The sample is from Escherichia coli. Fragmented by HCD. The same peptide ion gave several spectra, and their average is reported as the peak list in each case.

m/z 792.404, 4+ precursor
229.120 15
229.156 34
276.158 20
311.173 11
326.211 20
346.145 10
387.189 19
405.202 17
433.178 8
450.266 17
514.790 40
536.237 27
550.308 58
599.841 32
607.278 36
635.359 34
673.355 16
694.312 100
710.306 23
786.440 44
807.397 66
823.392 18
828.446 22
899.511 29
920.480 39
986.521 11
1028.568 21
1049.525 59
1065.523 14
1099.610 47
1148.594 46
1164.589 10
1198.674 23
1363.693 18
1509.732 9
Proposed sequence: SITKDQIIEAVAAMSVM(+15.99)DVVELISAMEEK
Estimated confidence: about even, 60%
Competing matches: SITKDQIIEAVAAM(+15.99)SVMDVVELISAMEEK (less likely, 35%)
Protein: Large ribosomal subunit protein bL12 (rplL, P0A7K2); Species: Escherichia coli
Labelled peaks (top candidate): 229.12 [internal VE], 276.16 [y2], 387.19 [y3-18], 405.20 [y3], 450.27 [b8^2], 514.79 [b9^2], 536.24 [y4], 550.31 [b10^2], 599.84 [b11^2], 607.28 [y5], 635.36 [b12^2], 673.36 [b6], 694.31 [y6], 786.44 [b7], 807.40 [y7], 920.48 [y8], 1028.57 [b9], 1049.53 [y9], 1099.61 [b10], 1148.59 [y10], 1198.67 [b11], 1509.73 [y13]